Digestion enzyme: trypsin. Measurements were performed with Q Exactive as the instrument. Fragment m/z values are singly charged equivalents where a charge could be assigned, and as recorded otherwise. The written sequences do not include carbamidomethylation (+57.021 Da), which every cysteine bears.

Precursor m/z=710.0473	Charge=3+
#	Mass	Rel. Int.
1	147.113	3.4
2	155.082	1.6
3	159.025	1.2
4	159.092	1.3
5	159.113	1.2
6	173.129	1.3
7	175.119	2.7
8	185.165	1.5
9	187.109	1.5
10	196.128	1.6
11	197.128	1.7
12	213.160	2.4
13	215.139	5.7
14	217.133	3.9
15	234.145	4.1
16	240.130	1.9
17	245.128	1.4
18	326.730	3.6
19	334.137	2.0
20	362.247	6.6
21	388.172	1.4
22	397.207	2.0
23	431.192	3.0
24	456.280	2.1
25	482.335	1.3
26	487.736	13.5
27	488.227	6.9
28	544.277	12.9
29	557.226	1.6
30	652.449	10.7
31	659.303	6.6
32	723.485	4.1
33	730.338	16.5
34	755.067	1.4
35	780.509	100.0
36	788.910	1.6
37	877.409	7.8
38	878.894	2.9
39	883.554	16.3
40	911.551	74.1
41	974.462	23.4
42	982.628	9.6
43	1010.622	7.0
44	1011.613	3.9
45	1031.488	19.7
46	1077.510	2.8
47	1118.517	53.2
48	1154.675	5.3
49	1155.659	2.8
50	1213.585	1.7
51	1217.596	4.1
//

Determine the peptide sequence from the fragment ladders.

For precursor m/z 710.0473 and charge 3+: neutral mass 2127.120 Da.

y ions read from the C-terminal end; the starting point is water plus a proton (19.018):
y1 147.113: +128.095 = K
y2 234.145: +87.032 = S
y3 397.207: +163.062 = Y
y4 544.277: +147.070 = F
y5 659.303: +115.026 = D
y6 730.338: +71.035 = A
y7 877.409: +147.071 = F
y8 974.462: +97.053 = P
y9 1031.488: +57.026 = G
y10 1118.517: +87.029 = S
y11 1217.596: +99.079 = V
Remainder from the last y ion to MH+: 910.53 = a gap, left open

b ions, from the N-terminus, starting at a proton (1.007):
b ion 652.449: +651.442 = a gap, left open
b ion 723.485: +71.036 = A
b ion 780.509: +57.024 = G
b ion 911.551: +131.042 = M
b ion 1010.622: +99.071 = V
b ion 1154.675: +144.053 = possibly G + S

The steps fix {651.442}AGMVSGPFADFYSK, where a mass stands for residues that they leave open.

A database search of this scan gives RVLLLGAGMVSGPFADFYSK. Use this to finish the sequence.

RVLLLG weighs 651.443, for the gap of 651.442.
The peptide's calculated mass is 2127.119 Da.

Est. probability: 99%
Marked peaks:
147.11  y1
234.15  y2
397.21  y3
544.28  y4
659.30  y5
730.34  y6
877.41  y7
974.46  y8
487.74  y8^2+
1031.49  y9
1118.52  y10
1217.60  y11
652.45  b6
326.73  b6^2+
723.49  b7
362.25  b7^2+
780.51  b8
911.55  b9
456.28  b9^2+
1010.62  b10
1154.68  b12
883.55  a9
982.63  a10
155.08  int. GP
159.11  int. VS-CO
185.17  int. VL-CO
187.11  int. VS
213.16  int. VL
217.13  int. PF-CO
245.13  int. PF
334.14  int. FAD
431.19  int. PFAD